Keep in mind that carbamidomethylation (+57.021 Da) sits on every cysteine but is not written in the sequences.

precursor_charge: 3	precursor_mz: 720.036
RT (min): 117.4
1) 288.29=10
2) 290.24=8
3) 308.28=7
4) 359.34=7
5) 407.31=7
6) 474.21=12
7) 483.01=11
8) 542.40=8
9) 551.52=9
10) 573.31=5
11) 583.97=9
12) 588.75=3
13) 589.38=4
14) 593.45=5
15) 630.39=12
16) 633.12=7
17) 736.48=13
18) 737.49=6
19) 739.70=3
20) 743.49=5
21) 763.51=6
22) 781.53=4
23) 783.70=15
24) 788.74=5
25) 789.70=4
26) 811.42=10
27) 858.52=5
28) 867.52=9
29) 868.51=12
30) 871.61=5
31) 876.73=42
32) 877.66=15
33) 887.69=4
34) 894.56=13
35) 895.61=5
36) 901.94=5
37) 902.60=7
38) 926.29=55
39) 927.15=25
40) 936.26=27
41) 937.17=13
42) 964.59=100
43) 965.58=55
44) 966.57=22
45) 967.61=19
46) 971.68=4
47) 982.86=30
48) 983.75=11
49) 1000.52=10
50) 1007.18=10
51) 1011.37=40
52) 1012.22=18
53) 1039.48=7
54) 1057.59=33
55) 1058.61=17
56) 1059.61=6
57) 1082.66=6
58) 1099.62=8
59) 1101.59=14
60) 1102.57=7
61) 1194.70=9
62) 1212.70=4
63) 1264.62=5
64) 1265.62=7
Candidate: HGIVWSTIYHPMATFELR (0.99)
Chemical formula: C101H148N26O25S
Calculated mass: 2157.0830 Da
Intensity explained: 66%
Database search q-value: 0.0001
Protein match: Uncharacterized protein (Bd2726, Q6MJP4)
Fragment matches: y8 (964.59), y8 isotope (965.58), y15 2+ (926.29), y14 2+ (876.73), y17 2+ (1011.37), b9 (1057.59), y16 2+ (982.86), b16 2+ (936.26), b9 isotope (1058.61), y13 2+ (783.70), y9 (1101.59), b8 (894.56), y6 (736.48), y8 2+ (483.01), y2 (288.29), y9 2+ (551.52), b10 (1194.70), y7 (867.52), y9-H2O 2+ (542.40), b3-H2O (290.24), b3 (308.28), y9 isotope (1102.57), b4 (407.31), y10 2+ (633.12), b7-H2O (763.51), y6 isotope (737.49), y10 (1264.62), b15 2+ (871.61), b5 (593.45), b8 isotope (895.61), b7 (781.53)

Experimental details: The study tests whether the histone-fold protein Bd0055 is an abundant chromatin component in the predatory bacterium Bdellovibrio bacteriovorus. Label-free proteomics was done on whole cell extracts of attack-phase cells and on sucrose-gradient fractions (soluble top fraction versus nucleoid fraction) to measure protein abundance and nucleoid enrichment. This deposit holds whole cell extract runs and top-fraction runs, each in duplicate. Experimental condition: organism: Bdellovibrio bacteriovorus; material: cells; extract: sucrose gradient top fraction (soluble cytosolic proteins); method: LTQ Orbitrap Velos, CID, 120 min stepped gradient. The protein sample was treated with trypsin for digestion. The experiment used CID for fragmentation. The fragment scans are low resolution (about ±0.5 m/z).